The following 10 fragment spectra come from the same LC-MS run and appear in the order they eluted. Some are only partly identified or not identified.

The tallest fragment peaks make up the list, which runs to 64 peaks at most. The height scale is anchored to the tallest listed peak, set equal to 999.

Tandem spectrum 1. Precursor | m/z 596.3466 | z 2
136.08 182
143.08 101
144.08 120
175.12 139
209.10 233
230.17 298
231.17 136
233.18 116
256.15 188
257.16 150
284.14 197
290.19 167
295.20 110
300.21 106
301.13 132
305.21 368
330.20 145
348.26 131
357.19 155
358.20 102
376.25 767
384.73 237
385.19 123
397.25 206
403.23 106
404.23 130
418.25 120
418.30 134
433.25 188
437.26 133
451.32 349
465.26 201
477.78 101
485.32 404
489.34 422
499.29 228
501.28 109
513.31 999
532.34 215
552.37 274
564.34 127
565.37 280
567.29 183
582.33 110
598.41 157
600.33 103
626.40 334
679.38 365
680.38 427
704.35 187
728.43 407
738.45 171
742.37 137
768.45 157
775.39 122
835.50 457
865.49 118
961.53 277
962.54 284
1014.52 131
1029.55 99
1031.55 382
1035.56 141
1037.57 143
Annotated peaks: no assignments
Candidates: no peptide assigned

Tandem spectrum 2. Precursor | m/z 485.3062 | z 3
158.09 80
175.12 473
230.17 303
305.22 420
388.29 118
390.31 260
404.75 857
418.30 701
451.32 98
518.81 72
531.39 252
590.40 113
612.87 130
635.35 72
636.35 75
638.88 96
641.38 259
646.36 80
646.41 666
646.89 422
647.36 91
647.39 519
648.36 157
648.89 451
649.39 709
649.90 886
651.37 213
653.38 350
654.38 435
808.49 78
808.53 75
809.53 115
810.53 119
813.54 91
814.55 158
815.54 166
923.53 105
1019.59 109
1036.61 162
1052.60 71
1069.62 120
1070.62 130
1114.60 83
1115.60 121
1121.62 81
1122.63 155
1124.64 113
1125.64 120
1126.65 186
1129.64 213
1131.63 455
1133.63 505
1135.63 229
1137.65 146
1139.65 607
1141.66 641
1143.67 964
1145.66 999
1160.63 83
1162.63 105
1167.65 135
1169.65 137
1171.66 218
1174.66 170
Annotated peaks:
158.09,y1-NH3
175.12,y1
305.22,tag ion
390.31,a1
404.75,y4++
418.30,b1
518.81,y6++
531.39,b2
590.40,y2-NH3
646.41,b3
808.49,y4
923.53,y5
1019.59,y6-NH3
1036.61,y6
Candidates:
- [+304.2071]-ILDSNK[+304.2071]R (0.50)

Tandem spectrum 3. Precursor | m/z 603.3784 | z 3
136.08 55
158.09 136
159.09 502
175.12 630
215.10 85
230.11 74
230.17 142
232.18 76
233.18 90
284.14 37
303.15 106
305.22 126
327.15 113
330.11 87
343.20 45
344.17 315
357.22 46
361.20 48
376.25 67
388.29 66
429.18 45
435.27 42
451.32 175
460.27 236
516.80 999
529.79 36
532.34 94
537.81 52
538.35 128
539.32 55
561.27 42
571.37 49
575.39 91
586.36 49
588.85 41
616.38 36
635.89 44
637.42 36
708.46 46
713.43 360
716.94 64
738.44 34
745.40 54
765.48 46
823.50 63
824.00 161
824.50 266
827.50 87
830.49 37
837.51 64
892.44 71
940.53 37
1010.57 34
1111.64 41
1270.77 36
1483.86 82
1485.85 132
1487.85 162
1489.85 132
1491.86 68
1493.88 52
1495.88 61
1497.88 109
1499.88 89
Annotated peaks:
136.08,immonium Y
305.22,tag ion
376.25,b1
451.32,y1
538.35,y2
539.32,b2
586.36,b5++
635.89,b6++
637.42,y3
708.46,y4
716.94,y7++
837.51,y5
1270.77,b6
Candidates:
- [+304.2071]-AYK[+304.2071]EAVSK[+304.2071] (0.90)
Mods: a TMTpro tag on the N-terminus, a TMTpro tag on K3 and a TMTpro tag on K8
Precursor mass error: +6.0 ppm
Backbone bonds with an ion: 7 of 7
Protein match: Transcription factor A, mitochondrial (Tfam, P40630)

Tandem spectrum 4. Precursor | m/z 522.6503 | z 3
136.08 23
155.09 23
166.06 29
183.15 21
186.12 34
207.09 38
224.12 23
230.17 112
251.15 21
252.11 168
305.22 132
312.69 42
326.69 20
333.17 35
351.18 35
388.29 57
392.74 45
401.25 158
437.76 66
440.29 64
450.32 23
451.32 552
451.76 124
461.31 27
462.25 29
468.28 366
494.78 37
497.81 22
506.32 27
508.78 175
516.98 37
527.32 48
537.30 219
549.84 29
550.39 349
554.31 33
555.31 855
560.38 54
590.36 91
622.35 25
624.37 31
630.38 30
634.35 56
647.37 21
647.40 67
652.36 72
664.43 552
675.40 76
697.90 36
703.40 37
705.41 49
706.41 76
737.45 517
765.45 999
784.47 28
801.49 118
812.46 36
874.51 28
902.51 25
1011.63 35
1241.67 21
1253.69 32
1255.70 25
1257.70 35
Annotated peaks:
136.08,immonium Y
224.12,int HN-CO
251.15,int LH
252.11,int HN
305.22,tag ion
351.18,int HNV
392.74,y4-NH3++
401.25,y4++
440.29,a1
451.32,y1
451.76,b5++
462.25,int PLHN
468.28,b1
497.81,y6-NH3++
506.32,y6++
508.78,b6++
516.98,precursor-NH3+++
527.32,a2
537.30,b2-H2O
549.84,y7++
550.39,y2
555.31,b2
624.37,a3
634.35,b3-H2O
647.40,y3-NH3
652.36,b3
664.43,y3
737.45,a4
765.45,b4
784.47,y4-NH3
801.49,y4
874.51,a5
902.51,b5
1011.63,y6
Candidates:
- [+304.2071]-YSPLHNVK[+304.2071] (0.99)
Mods: a TMTpro tag on the N-terminus and a TMTpro tag on K8
Precursor mass error: +4.3 ppm
Backbone bonds with an ion: 7 of 7
Protein match: Prolyl endopeptidase (Prep, Q9QUR6)

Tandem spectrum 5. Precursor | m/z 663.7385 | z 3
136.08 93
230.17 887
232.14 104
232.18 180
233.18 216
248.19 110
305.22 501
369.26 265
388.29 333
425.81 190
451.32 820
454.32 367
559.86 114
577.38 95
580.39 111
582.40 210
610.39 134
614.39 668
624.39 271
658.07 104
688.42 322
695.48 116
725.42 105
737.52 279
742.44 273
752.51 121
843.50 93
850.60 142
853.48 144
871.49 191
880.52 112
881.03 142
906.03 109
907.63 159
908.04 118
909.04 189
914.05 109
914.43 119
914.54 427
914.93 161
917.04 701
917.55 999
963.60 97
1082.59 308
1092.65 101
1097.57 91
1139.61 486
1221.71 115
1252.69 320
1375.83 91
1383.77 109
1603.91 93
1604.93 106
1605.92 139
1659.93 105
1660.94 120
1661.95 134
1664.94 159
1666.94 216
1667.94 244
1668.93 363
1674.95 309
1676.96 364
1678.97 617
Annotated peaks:
232.14,y2
305.22,tag ion
369.26,b1++
425.81,b2++
454.32,b3++
658.07,precursor-NH3+++
737.52,b1
850.60,b2
907.63,b3
1082.59,y7
1139.61,y8
1252.69,y9
Candidates:
- [+304.2071]-K[+304.2071]IGK[+304.2071]DSDTGR (0.45)

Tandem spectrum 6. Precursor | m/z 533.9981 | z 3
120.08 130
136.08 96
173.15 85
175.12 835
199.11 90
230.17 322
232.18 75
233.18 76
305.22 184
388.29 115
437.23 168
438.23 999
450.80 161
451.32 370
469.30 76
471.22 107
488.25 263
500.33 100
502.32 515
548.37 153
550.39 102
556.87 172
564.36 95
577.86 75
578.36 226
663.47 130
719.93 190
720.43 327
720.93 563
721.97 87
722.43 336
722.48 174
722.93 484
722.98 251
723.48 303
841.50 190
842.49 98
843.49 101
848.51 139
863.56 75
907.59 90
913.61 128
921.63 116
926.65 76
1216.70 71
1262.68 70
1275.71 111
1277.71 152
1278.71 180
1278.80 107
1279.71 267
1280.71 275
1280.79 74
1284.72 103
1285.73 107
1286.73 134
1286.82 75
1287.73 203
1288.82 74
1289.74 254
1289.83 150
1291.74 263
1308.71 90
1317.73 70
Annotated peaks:
136.08,immonium Y
175.12,y1
305.22,tag ion
450.80,b2++
471.22,y4-NH3
488.25,y4
500.33,b3++
556.87,b4++
Candidates:
- [+304.2071]-YK[+304.2071]VLPTDR (0.90)
Mods: a TMTpro tag on the N-terminus and a TMTpro tag on K2
Precursor mass error: +5.2 ppm
Backbone bonds with an ion: 4 of 7
Protein match: PHD finger protein 10 (Phf10, Q9D8M7)

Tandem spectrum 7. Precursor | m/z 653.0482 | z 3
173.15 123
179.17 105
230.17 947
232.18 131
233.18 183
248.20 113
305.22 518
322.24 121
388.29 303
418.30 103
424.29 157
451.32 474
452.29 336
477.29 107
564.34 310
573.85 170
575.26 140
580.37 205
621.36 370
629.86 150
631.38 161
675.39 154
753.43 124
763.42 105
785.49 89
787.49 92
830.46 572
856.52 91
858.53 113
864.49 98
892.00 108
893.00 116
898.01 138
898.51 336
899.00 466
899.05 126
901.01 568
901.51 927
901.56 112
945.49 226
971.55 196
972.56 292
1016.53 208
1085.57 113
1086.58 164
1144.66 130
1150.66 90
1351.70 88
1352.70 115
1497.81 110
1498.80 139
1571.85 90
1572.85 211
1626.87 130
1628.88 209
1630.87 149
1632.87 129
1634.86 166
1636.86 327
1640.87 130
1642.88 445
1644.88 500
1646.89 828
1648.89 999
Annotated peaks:
305.22,tag ion
424.29,a1
451.32,y1
452.29,b1
564.34,b5++
580.37,y2
753.43,y8++
830.46,y4
945.49,y5
1016.53,y6
Candidates:
- [+304.2071]-FGK[+304.2071]ADSYEK[+304.2071] (0.90)
Mods: a TMTpro tag on the N-terminus, a TMTpro tag on K3 and a TMTpro tag on K9
Precursor mass error: +4.6 ppm
Backbone bonds with an ion: 6 of 8
Protein match: Cyclin-dependent kinase 14 (Cdk14, O35495)

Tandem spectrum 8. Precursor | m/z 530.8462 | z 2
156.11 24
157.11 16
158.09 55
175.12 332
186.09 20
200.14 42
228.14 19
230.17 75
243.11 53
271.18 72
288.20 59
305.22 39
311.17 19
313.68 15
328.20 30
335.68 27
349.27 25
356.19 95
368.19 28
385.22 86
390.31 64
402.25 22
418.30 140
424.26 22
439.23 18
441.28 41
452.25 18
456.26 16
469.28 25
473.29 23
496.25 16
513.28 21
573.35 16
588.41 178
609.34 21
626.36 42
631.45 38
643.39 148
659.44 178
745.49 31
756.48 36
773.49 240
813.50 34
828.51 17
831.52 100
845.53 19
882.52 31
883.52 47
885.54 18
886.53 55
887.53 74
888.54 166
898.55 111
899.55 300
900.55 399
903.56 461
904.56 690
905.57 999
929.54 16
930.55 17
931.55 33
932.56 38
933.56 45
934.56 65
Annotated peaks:
157.11,y1-H2O
158.09,y1-NH3
175.12,y1
243.11,int GAN
271.18,y2-NH3
288.20,y2
305.22,tag ion
356.19,int LGAN
385.22,y3-NH3
390.31,a1
402.25,y3
418.30,b1
456.26,y4-NH3
473.29,y4
513.28,y5-NH3
588.41,b3
626.36,y6-NH3
631.45,a4
643.39,y6
659.44,b4
745.49,a5
773.49,b5
Candidates:
- [+304.2071]-LLGANIR (0.45)
- [+304.2071]-ILGANIR (0.30)

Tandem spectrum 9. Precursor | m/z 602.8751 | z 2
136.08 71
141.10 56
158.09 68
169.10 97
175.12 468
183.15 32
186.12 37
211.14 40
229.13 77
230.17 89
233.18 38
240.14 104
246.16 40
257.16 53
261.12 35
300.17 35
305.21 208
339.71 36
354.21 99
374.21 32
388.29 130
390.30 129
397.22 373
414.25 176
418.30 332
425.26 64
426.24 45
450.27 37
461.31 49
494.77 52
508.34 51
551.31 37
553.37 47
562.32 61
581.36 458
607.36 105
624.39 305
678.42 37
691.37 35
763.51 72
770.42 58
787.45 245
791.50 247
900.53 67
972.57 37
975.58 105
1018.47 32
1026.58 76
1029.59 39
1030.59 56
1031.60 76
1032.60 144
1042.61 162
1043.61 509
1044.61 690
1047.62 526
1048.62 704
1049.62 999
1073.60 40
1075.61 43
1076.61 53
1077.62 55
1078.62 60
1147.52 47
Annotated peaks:
136.08,immonium Y
158.09,y1-NH3
175.12,y1
229.13,y2-NH3
240.14,int PAA
246.16,y2
300.17,y3-NH3
305.21,tag ion
374.21,int YPL
390.30,a1
397.22,y4-NH3
414.25,y4
418.30,b1
450.27,int PLPAA
553.37,a2
581.36,b2
607.36,y6-NH3
624.39,y6
678.42,b3
763.51,a4
770.42,y7-NH3
787.45,y7
791.50,b4
Candidates:
- [+304.2071]-LYPLPAAR (0.99)
Mods: a TMTpro tag on the N-terminus
Precursor mass error: +4.7 ppm
Backbone bonds with an ion: 6 of 7
Protein match: DnaJ homolog subfamily B member 14 (Dnajb14, Q149L6)

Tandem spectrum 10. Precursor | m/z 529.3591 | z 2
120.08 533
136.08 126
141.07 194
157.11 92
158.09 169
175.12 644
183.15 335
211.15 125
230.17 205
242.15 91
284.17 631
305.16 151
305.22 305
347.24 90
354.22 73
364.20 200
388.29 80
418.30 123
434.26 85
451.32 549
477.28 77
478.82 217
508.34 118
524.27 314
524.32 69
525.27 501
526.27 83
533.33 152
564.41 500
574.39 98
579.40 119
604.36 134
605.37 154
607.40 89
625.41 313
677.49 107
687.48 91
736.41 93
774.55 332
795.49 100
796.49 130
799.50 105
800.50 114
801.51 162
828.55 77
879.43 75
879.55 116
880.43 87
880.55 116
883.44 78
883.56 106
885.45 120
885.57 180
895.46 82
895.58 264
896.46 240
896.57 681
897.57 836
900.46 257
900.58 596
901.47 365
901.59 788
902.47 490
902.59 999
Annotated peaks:
157.11,y1-H2O
158.09,y1-NH3
175.12,y1
305.22,tag ion
354.22,y3-NH3
418.30,b1
574.39,b3
687.48,b4
Candidates:
- [+304.2071]-LGVLPVR (0.35)

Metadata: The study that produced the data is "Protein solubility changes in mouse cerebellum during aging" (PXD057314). Sampled organism(s): Mus musculus. The study examines how protein solubility in mouse cerebellum changes with age, profiling soluble and insoluble (insolubilome) tissue fractions. Samples were pooled in one 18-plex TMT set, and each run is one basic pH reverse phase fraction of that pooled mix. Sample conditions: run type: fraction series; material: cerebellum; fraction: 20. The proteins were cleaved with trypsin. Instrument: Orbitrap Exploris 480 (fragmentation by HCD).